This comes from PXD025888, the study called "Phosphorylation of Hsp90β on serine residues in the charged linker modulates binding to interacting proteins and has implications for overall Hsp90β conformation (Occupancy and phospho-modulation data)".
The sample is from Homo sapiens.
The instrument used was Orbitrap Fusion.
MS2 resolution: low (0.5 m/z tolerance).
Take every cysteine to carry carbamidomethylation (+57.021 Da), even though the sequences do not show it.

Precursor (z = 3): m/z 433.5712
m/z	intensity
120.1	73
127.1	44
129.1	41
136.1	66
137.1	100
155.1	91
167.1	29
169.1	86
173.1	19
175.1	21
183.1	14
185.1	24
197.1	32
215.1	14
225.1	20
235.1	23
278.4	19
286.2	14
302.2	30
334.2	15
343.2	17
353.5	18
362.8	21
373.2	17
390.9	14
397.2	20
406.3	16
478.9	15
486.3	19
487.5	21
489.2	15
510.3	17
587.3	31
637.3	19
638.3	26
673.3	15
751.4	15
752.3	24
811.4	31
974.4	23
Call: AGPVYSHTLAFK[+8.0142] (prob. 0.99)
Modified residues: a heavy SILAC label on K12
Calculated mass: 1297.6910 Da
Mass error: +0.6 ppm
Matched intensity: 52%
Cleavages seen: 9 of 11
Protein's organism: Homo sapiens
Ions assigned: [(120.1, "Imm-F"), (129.1, "b2"), (136.1, "Imm-Y"), (137.1, "y1-H2O"), (155.1, "y1"), (302.2, "y2"), (362.8, "y6^2+"), (373.2, "y3"), (390.9, "y10^3+"), (397.2, "y7-H2O^2+"), (406.3, "y7^2+"), (478.9, "y8-H2O^2+"), (486.3, "y4"), (587.3, "y5"), (811.4, "y7"), (974.4, "y8")]